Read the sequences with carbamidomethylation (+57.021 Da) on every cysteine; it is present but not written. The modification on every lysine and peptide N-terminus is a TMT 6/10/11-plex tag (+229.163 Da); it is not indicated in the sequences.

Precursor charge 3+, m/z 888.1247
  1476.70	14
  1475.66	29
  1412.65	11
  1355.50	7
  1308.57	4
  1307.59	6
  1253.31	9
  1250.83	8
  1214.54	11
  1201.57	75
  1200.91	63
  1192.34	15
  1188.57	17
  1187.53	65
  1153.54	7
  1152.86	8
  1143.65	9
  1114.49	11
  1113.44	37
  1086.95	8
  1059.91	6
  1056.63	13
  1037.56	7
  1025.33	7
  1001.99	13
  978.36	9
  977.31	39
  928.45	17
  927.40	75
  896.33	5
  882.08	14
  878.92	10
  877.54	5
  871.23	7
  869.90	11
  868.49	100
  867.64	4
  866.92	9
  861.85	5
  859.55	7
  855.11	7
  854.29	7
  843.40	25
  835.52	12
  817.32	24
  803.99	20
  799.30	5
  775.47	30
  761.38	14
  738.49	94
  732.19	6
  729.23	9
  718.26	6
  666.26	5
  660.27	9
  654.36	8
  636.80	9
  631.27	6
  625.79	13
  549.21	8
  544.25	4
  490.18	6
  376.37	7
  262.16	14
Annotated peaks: 262.16 (y(2)), 490.18 (y(4)), 660.27 (y(6)), 927.40 (y(9)), 1113.44 (y(11)), 625.79 (y(12)++), 1307.59 (y(13)), 654.36 (y(13)++), 1475.66 (y(15)), 738.49 (y(15)++), 843.40 (y(17)++), 1059.91 (y(21)++), 1152.86 (y(22)++), 544.25 (b(2)), 631.27 (b(3)), 718.26 (b(4)), 817.32 (b(5)), 977.31 (b(6)), 1187.53 (b(8)), 1355.50 (b(10)), 1412.65 (b(11)), 775.47 (b(12)++), 803.99 (b(13)++), 868.49 (b(14)++), 1001.99 (b(17)++), 1037.56 (b(18)++), 1086.95 (b(19)++), 1143.65 (b(20)++), 1201.57 (b(21)++), 729.23 (y(15)-H2O++), 799.30 (b(5)-H2O), 859.55 (b(14)-H2O++), 882.08 (p-H2O+++), 928.45 (y(9) isotope), 978.36 (b(6) isotope), 1114.49 (y(11) isotope), 1188.57 (b(8) isotope), 1308.57 (y(13) isotope), 1476.70 (y(15) isotope)
Call: QWSSVCPLPAGHGEPGIAVLDSR
Match confidence: confident, 99%
PTMs: only the fixed ones
Matched intensity: 77%
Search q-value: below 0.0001
From protein: Kelch-like protein 22 (Klhl22, Q99JN2)
Taxon: Mus musculus
Residues the ladder does not order: P7-L8, P9-A10, P15-I17, S22-R23

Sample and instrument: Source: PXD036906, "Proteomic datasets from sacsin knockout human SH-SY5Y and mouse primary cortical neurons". Sample from Mus musculus. The protease used was trypsin. The peptide ions were fragmented by CID. The fragment scans are low resolution (about ±0.5 m/z).